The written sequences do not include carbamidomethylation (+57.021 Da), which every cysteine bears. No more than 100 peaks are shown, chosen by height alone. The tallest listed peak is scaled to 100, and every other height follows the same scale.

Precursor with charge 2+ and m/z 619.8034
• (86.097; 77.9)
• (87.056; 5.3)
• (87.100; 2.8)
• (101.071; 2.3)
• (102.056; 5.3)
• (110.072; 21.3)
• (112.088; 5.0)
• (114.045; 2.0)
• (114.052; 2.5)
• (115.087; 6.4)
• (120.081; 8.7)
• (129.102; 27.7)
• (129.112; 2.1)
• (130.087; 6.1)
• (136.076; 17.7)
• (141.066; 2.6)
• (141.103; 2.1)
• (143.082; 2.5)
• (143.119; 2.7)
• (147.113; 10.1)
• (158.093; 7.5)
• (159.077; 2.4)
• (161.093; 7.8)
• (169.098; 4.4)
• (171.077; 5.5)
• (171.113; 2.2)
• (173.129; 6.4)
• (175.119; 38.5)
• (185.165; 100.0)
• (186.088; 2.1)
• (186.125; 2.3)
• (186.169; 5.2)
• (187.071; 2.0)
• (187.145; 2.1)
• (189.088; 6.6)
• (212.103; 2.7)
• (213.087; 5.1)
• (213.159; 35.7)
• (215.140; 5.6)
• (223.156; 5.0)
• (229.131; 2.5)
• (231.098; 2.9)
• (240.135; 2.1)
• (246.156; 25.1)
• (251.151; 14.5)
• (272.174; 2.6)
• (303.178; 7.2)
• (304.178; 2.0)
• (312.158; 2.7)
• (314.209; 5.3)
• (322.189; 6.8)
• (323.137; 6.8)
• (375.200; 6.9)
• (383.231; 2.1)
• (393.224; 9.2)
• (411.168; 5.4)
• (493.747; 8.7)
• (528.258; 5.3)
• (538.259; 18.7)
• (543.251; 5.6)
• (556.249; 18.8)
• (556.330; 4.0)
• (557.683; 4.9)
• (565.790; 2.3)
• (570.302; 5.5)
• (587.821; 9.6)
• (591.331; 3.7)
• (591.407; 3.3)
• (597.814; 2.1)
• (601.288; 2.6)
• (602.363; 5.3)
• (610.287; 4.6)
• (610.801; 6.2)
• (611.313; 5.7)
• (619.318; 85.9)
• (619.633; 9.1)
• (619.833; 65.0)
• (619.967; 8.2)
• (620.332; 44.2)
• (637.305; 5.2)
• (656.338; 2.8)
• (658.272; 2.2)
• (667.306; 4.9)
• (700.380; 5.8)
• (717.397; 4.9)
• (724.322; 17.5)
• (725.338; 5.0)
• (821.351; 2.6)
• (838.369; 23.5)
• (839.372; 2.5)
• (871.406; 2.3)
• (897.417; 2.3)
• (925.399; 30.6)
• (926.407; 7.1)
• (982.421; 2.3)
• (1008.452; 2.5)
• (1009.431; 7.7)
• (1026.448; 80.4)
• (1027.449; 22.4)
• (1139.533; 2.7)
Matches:
- VITSNGEYEAR, probability 0.99
Formula: C52H83N15O20 | Mass error: -1.3 ppm | Explained intensity: 53% | Bonds covered: 10 of 10 | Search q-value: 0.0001
What each peak is: 86.097 = immonium L/I | 87.056 = immonium N | 87.100 = immonium L/I M+1 | 102.056 = immonium E | 112.088 = immonium R-NH3 | 129.112 = immonium R | 136.076 = immonium Y | 158.093 = y1-NH3 | 159.077 = int GE-CO | 161.093 = int TS-CO | 171.077 = int TS-H2O | 175.119 = y1 | 185.165 = a2 | 186.169 = a2 M+1 | 187.071 = int GE | 187.145 = int IT-CO | 189.088 = int TS | 213.159 = b2 | 215.140 = int IT | 229.131 = y2-NH3 | 246.156 = y2 | 314.209 = b3 | 375.200 = y3 | 383.231 = b4-H2O | 538.259 = y4 | 610.801 = prec-H2O^2+ | 667.306 = y5 | 724.322 = y6 | 838.369 = y7 | 839.372 = y7 M+1 | 925.399 = y8 | 926.407 = y8 M+1 | 1009.431 = y9-NH3 | 1026.448 = y9 | 1027.449 = y9 M+1 | 1139.533 = y10

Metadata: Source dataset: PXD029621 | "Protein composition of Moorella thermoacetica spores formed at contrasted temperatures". The analysed material came from Moorella thermoacetica ATCC 39073. Spores lysed by bead beating, proteins given a short SDS-PAGE migration and in-gel trypsin digestion; nanoLC C18 75-min gradient on a Q Exactive Plus, data-dependent HCD, label-free spectral counting. Experimental condition: strain: ATCC 39073; material: spores; treatment: sporulation at 55 °C; medium: meat liver agar; extract: total spore protein extract. The peptides come from proteins digested with trypsin. Precursors were fragmented using HCD; instrument: Exactive Plus.